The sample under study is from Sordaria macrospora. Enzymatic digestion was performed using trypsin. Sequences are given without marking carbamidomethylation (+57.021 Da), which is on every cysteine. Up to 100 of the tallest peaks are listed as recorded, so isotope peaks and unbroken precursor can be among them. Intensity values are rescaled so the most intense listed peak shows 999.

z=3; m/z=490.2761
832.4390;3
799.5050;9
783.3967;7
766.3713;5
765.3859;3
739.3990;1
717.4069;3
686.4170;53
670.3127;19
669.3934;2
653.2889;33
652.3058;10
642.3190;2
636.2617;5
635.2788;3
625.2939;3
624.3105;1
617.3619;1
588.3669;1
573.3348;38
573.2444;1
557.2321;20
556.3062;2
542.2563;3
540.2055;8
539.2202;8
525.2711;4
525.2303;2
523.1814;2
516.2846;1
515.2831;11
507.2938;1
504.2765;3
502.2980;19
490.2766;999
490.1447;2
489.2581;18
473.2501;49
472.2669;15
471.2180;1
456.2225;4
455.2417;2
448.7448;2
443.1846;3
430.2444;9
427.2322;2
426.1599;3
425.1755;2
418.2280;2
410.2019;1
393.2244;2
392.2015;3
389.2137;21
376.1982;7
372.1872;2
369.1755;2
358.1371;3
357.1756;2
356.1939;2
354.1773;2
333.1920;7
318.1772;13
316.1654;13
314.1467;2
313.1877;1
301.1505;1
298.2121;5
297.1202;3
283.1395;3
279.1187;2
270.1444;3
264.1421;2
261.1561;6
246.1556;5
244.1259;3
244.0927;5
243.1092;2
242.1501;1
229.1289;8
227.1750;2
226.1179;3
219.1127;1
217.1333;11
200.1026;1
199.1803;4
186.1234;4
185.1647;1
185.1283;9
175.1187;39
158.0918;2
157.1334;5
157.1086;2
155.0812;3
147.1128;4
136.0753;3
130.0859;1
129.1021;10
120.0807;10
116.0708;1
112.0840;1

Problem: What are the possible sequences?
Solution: QANENIIIALAGNK
Conf.: 0.99

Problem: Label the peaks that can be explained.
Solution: 129.1021 y1-H2O, 130.0859 y1-NH3, 147.1128 y1, 157.1334 internal-IA-CO, 185.1283 internal-IA, 199.1803 internal-II-CO, 200.1026 b2, 227.1750 internal-II, 242.1501 internal-LAG, 243.1092 internal-AGN, 244.0927 internal-NE, 244.1259 y2-NH3, 261.1561 y2, 297.1202 b3-NH3, 298.2121 internal-IIA, 301.1505 y3-NH3, 313.1877 internal-ALAG, 314.1467 b3, 318.1772 y3, 356.1939 internal-LAGN, 357.1756 internal-ENI, 358.1371 internal-NEN, 372.1872 y4-NH3, 389.2137 y4, 425.1755 b4-H2O, 426.1599 b4-NH3, 443.1846 b4, 471.2180 internal-NENI, 490.2766 prec+++, 502.2980 y5, 539.2202 b5-H2O, 540.2055 b5-NH3, 556.3062 y6-NH3, 557.2321 b5, 573.3348 y6, 642.3190 a6, 652.3058 b6-H2O, 653.2889 b6-NH3, 669.3934 y7-NH3, 670.3127 b6, 686.4170 y7, 765.3859 b7-H2O, 766.3713 b7-NH3, 783.3967 b7, 799.5050 y8

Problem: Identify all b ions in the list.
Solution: b2, b3, b4, b5, b6 and b7.

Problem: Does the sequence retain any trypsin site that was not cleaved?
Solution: Count: 0.

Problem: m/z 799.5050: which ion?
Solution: You are looking at y8 at m/z 799.5050, which corresponds to the last 8 residues (IIALAGNK), charge 1+.

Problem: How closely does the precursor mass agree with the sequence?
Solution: The calculated value is m/z 490.2755, and the resulting error is +1.3 ppm.